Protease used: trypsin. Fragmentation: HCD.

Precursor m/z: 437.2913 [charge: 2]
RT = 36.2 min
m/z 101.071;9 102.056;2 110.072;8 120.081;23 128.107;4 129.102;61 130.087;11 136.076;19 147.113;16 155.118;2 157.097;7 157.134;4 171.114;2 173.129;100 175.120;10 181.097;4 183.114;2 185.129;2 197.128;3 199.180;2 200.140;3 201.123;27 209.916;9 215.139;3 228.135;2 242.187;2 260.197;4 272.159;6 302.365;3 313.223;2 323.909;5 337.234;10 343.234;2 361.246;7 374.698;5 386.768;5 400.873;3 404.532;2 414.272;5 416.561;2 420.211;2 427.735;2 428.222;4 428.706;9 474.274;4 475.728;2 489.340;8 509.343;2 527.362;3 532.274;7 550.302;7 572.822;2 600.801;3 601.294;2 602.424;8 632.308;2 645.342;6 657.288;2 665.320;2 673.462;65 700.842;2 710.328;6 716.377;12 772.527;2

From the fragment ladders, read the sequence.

The precursor at m/z 437.2913, charge 2+, has a neutral mass of 872.568 Da.

Series: y; read from: C-terminus; start: water plus a proton (19.018):
y1 147.113: +128.095 = K
y2 260.197: +113.084 = L/I
y3 361.246: +101.049 = T
y4 489.340: +128.094 = K
y5 602.424: +113.084 = L/I
y6 673.462: +71.038 = A
y7 772.527: +99.065 = V
Remainder from the last y ion to MH+: 101.05 = T

b series from the N-terminal end, starting value H+ (1.007):
b2 201.123: +200.116 = a gap, perhaps L/I + S, or T + V
b3 272.159: +71.036 = A

Calculated mass 872.570 Da; matched peptide TVAIKTLK. Caveat: nothing in these steps tells L from I.

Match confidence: high, 99%
Interpreted peaks:
| m/z | ion |
|---|---|
| 129.102 | y1-H2O |
| 130.087 | y1-NH3 |
| 147.113 | y1 |
| 157.134 | internal-AI-CO |
| 171.114 | internal-VA |
| 173.129 | a2 |
| 183.114 | b2-H2O |
| 185.129 | internal-AI |
| 197.128 | internal-TL-H2O |
| 201.123 | b2 |
| 215.139 | internal-TL |
| 242.187 | y2-H2O |
| 260.197 | y2 |
| 272.159 | b3 |
| 313.223 | internal-AIK |
| 337.234 | y6²⁺ |
| 343.234 | y3-H2O |
| 361.246 | y3 |
| 386.768 | y7²⁺ |
| 414.272 | internal-AIKT |
| 489.340 | y4 |
| 602.424 | y5 |
| 673.462 | y6 |
| 772.527 | y7 |